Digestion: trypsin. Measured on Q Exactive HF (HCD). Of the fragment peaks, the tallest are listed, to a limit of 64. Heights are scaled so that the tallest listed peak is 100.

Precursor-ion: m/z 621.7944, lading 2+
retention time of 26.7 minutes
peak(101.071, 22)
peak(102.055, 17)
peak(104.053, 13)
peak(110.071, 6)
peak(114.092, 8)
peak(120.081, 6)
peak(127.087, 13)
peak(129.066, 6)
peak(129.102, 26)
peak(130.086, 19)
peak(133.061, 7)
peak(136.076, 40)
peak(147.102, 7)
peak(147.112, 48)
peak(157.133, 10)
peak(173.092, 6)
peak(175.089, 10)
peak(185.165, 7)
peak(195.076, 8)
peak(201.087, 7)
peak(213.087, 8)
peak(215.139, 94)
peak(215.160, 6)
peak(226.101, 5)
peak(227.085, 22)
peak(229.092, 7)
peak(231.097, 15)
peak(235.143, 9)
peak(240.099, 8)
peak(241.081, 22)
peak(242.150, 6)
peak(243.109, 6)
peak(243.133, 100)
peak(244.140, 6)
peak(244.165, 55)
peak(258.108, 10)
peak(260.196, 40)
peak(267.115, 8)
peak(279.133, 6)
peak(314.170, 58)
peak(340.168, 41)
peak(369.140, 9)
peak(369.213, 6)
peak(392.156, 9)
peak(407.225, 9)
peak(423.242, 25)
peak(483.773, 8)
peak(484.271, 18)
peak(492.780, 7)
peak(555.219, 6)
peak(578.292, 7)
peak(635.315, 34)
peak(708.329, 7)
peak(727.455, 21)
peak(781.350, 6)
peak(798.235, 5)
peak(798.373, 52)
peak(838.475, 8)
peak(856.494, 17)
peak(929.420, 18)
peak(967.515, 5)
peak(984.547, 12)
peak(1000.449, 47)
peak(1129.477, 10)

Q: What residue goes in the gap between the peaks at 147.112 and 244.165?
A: A difference of 97.053 is observed; it matches proline (P), residue mass 97.053.

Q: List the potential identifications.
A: {"LEAMYGGNYPK": "high, 99%"}

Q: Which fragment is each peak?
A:
m/z 147.112: y1
m/z 244.165: y2
m/z 407.225: y3
m/z 578.292: y5
m/z 635.315: y6
m/z 798.373: y7
m/z 929.420: y8
m/z 1000.449: y9
m/z 243.133: b2
m/z 314.170: b3
m/z 129.102: y1-H2O
m/z 130.086: y1-NH3
m/z 781.350: y7-NH3
m/z 215.139: a2
m/z 173.092: internal EA-CO
m/z 201.087: internal EA
m/z 229.092: internal GGN
m/z 392.156: internal YGGN
m/z 102.055: immonium E
m/z 104.053: immonium M
m/z 136.076: immonium Y

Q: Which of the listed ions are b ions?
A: b2 and b3.

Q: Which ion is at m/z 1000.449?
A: The peak at m/z 1000.449 is the ion y9, which here means the last 9 residues (AMYGGNYPK), charge 1+.

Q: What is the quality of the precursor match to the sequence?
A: We calculate m/z 621.7948, so the error is -0.7 ppm.